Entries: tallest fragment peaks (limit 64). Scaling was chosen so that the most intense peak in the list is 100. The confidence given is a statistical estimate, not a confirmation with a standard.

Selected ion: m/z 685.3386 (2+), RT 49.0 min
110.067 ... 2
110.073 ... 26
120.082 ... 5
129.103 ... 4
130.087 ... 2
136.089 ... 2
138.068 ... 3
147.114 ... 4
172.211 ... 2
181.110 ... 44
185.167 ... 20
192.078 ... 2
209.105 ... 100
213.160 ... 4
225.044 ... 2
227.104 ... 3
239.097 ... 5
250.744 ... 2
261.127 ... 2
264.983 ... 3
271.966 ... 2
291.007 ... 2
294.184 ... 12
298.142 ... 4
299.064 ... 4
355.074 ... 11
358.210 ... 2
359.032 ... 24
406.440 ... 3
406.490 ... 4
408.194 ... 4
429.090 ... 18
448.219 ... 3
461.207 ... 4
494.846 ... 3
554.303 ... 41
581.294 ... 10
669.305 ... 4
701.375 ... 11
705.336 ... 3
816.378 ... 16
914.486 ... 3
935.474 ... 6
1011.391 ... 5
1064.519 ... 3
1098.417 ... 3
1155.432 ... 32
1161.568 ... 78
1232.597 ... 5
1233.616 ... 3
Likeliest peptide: HAPEAYFPYFK (99%)
Chemical formula: C69H88N14O16 | Share of listed intensity explained: 68% | Neutral mass: 1368.663 Da
Matched peaks:
209.105: b2
1161.568: y9
181.110: a2
554.303: y4
110.073: imm(H)
816.378: b7
294.184: y2
701.375: y5
581.294: y9²⁺
935.474: y7
120.082: imm(F)
669.305: b6
408.194: YFP internal
298.142: APE internal
461.207: PEAY internal
147.114: y1
129.103: y1-H2O
1064.519: y8
227.104: PE internal
130.087: y1-NH3
261.127: PY internal

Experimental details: Sample organism: Homo sapiens. Precursors were fragmented using HCD.